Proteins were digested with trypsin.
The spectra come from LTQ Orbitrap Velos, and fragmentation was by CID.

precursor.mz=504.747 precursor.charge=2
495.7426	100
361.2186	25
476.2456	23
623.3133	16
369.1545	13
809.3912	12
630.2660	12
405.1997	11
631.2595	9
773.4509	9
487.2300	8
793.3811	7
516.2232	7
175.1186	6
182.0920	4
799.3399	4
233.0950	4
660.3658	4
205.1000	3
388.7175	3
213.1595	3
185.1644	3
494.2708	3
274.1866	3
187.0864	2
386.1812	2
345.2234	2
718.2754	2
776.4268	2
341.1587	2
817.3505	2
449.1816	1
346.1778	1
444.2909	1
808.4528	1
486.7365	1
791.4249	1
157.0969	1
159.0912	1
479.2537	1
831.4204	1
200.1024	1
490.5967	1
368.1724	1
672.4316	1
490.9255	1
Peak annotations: 175.1186 [y1 +R], 274.1866 [y2 +V], 361.2186 [y3 +S], 476.2456 [y4 +D], 623.3133 [y5 +F], 809.3912 [y6 +W], 405.1997 [y6++], 200.1024 [b2 +QA], 386.1812 [b3 +W], 182.0920 [b2-H2O], 368.1724 [b3-H2O], 369.1545 [b3-NH3], 516.2232 [b4-NH3], 630.2660 [b5-H2O], 718.2754 [b6-NH3], 817.3505 [b7-NH3], 495.7426 [precursor-H2O++], 449.1816 [int. WFD], 159.0912 [W immonium]
Candidate: QAWFDSVR
How sure: high, 99%
PTMs: none
Calculated mass: 1007.4825 Da
Share of listed intensity explained: 75%
Order not shown by the fragments: Q1-A2